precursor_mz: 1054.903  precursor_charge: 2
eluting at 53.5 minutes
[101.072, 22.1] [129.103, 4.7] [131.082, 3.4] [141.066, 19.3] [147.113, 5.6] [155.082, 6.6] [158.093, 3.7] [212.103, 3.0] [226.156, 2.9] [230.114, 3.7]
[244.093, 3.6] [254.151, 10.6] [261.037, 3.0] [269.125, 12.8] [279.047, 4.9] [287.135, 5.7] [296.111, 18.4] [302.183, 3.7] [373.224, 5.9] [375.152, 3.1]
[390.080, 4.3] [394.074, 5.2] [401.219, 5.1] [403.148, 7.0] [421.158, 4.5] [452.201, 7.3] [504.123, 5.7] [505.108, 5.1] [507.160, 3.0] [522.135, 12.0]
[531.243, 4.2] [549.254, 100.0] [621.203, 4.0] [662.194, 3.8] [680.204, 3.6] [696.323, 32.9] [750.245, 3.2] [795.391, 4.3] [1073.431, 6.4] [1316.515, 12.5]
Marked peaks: 147.11 [y1], 296.11 [y2], 452.20 [y4], 549.25 [y5], 696.32 [y6], 795.39 [y7], 1073.43 [y9], 1316.52 [y11], 287.14 [b3], 680.20 [b6], 129.10 [y1-18], 141.07 [b2-18], 269.13 [b3-18], 662.19 [b6-18], 131.08 [a2], 155.08 [internal PG], 212.10 [internal TQ-18], 230.11 [internal TQ], 244.09 [internal NE], 254.15 [internal PGV], 261.04 [internal C[+45.9877]E-18], 279.05 [internal C[+45.9877]E], 394.07 [internal C[+45.9877]ED], 401.22 [internal VFPG], 403.15 [internal PGVC[+45.9877]], 507.16 [internal C[+45.9877]EDI], 522.14 [internal QC[+45.9877]ED], 101.07 [immonium Q]
Proposed sequence: GTQC[+45.9877]EDINEC[+45.9877]EVFPGVC[+45.9877]K (confidence 99%)
Mods: methylthio (MMTS) blocking on C4, methylthio (MMTS) blocking on C10 and methylthio (MMTS) blocking on C17
Elemental formula: C84H133N21O30S6
Monoisotopic mass: 2107.7851 Da
Matched intensity: 87%
Backbone bonds with an ion: 10 of 17
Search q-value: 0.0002
Protein: Fibrillin-1 (Fbn1, Q61554)
Taxon: Mus musculus
Observed mass: 2107.791 Da
Residues the ladder does not order: G1-Q3, C4-D6, N8-E9, C10-E11, G15-V16

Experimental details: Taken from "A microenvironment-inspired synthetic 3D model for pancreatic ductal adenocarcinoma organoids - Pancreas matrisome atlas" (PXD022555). In terms of species, the sample is from Mus musculus. Atlas of the normal mouse pancreas matrisome, built to inform a synthetic 3D matrix for pancreatic ductal adenocarcinoma organoids. Extracellular matrix proteins from normal pancreata of 10 C57BL/6 mice were profiled by label-free LC-MS/MS. Conditions of this sample: strain: C57BL/6; material: pancreas; health: normal; extract: extracellular matrix proteins. The proteins underwent trypsin digestion. Run on Q Exactive HF-X.